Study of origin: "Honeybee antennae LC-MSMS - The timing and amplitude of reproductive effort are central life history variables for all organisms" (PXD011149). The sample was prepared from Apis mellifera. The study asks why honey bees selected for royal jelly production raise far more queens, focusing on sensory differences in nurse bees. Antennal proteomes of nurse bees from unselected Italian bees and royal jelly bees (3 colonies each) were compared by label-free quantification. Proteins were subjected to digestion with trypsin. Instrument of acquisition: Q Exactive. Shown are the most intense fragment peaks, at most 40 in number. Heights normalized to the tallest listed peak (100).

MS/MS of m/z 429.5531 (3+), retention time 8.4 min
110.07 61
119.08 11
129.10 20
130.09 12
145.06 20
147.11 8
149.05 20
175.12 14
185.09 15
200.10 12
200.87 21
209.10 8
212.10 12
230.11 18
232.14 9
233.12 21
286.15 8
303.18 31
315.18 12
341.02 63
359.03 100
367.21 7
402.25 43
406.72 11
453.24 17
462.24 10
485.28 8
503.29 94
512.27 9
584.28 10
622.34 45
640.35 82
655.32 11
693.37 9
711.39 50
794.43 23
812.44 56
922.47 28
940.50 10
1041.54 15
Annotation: [(175.12, "y1 +R"), (232.14, "y2 +G"), (303.18, "y3 +A"), (402.25, "y4 +V"), (503.29, "y5 +T"), (640.35, "y6 +H"), (711.39, "y7 +A"), (812.44, "y8 +T"), (406.72, "y8(2+)"), (940.50, "y9 +Q"), (1041.54, "y10 +T"), (145.06, "b2 +SG"), (286.15, "y3-NH3"), (485.28, "y5-H2O"), (794.43, "y8-H2O"), (462.24, "y9-NH3(2+)"), (512.27, "y10-H2O(2+)"), (209.10, "internal AH"), (212.10, "internal TQ-H2O"), (230.11, "internal TQ"), (110.07, "Imm-H")]
Putative IDs:
1) SGTTQTAHTVAGR (99%)
Mods: none
Bond coverage: 11 of 12
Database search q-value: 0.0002
Source protein: Vinculin (LOC552082, A0A7M7MVH9)
Protein positions: 377-389
Species: Apis mellifera
Residues the ladder does not order: S1-G2